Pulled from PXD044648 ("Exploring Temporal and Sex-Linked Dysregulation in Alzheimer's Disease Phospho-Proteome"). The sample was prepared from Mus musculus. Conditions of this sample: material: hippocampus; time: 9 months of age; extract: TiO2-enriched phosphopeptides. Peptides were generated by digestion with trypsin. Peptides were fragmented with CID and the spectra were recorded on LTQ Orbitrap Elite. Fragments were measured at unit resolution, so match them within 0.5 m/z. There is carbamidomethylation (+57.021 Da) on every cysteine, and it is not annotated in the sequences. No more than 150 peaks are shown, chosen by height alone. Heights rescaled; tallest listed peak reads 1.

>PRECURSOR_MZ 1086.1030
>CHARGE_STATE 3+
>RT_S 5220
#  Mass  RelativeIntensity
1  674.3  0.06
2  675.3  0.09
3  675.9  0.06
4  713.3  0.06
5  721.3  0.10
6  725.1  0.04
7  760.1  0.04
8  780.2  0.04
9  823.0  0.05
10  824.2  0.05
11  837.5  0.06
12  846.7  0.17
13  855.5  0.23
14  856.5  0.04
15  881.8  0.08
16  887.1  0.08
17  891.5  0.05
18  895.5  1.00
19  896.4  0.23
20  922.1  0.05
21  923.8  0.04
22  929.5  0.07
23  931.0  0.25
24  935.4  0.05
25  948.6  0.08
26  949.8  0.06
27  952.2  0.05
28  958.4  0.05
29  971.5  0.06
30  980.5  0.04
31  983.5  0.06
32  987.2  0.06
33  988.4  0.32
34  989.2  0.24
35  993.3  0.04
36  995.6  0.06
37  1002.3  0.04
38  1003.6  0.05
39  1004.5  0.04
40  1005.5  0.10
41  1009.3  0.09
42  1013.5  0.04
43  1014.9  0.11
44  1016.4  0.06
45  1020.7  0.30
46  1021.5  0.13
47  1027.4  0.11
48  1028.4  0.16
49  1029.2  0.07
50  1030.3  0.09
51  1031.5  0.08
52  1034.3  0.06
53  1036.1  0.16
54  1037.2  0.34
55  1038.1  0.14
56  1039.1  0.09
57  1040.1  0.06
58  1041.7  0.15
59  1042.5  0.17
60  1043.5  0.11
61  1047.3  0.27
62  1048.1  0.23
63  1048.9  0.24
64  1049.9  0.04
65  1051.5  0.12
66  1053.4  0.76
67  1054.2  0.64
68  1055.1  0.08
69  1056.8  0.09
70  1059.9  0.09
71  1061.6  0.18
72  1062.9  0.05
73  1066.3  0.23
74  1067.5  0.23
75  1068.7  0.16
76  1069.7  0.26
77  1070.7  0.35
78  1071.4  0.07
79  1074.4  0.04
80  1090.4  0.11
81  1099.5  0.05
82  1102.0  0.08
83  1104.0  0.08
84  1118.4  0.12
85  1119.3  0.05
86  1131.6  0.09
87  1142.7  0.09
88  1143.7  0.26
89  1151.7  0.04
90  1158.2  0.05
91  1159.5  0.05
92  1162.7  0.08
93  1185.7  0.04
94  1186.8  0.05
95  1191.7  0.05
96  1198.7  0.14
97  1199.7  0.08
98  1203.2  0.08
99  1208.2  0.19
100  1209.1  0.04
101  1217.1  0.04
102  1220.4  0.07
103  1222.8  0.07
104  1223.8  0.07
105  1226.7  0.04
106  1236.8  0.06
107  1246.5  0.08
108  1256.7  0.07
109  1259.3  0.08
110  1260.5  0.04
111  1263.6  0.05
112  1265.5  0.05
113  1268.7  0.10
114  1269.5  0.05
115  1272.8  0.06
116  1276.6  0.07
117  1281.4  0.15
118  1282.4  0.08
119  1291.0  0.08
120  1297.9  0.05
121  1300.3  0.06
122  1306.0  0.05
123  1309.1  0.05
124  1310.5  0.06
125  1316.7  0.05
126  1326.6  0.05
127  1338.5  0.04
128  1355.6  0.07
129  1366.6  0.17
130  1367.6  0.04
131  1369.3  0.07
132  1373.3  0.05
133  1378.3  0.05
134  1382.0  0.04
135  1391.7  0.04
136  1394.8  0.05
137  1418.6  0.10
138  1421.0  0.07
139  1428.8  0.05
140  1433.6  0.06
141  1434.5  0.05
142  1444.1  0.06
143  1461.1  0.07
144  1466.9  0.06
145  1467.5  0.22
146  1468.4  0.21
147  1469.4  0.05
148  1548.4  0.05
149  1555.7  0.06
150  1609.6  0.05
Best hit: (ac)-ASES(ph)DTEEFYDAPEDVHLGTGYPVGS(ph)PGK
Match probability: 45%
Alternative assignments: (ac)-AS(ph)ESDTEEFYDAPEDVHLGTGYPVGS(ph)PGK [35%]; (ac)-ASESDT(ph)EEFYDAPEDVHLGTGYPVGS(ph)PGK [10%]
The site of the modification is ambiguous.
Source protein: WD repeat-containing protein 44 (Wdr44, Q6NVE8)
Location: 2-30
Assignments (first sequence):
721.3  y7+
1042.5  y10+
1099.5  y11+
895.5  y17++
931.0  y18++
988.4  y19++
1143.7  y21++
1208.2  y22++
713.3  b6+
1118.4  b9+
1281.4  b10+
1467.5  b12+
1268.7  b22++
1366.6  b24++
1053.4  precursor-H3PO4+++
1043.5  y10+ M+1
1119.3  b9+ M+1
1282.4  b10+ M+1
1468.4  b12+ M+1